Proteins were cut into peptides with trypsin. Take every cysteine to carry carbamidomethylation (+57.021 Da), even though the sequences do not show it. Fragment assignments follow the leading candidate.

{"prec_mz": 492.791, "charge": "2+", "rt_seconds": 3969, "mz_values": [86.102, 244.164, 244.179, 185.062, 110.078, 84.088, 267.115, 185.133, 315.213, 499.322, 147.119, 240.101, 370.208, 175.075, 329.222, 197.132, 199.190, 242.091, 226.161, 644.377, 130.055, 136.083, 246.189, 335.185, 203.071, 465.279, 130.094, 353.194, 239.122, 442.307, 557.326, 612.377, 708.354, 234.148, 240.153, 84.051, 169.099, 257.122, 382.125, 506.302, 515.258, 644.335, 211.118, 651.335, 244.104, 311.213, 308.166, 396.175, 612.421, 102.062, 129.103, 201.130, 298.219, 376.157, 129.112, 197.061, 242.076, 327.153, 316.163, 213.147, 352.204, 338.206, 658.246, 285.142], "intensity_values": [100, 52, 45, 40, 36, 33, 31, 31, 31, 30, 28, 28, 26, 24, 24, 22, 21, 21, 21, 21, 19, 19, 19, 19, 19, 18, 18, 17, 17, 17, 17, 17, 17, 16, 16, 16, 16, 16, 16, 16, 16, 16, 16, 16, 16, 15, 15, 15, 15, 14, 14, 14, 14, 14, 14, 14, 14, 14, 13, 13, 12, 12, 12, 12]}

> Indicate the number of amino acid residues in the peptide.
The peptide has 10 residues.

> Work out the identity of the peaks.
  129.10 y1-H2O+
  130.09 y1-NH3+
  147.12 y1+
  175.08 a2+
  185.06 b2-H2O+
  203.07 b2+
  226.16 y2-H2O+
  242.08 b3-H2O+
  244.16 y2+
  315.21 y3+
  499.32 y5+
  557.33 b6+
  612.42 y6+

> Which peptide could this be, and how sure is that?
  DSGLLALAPK (confidence 99%)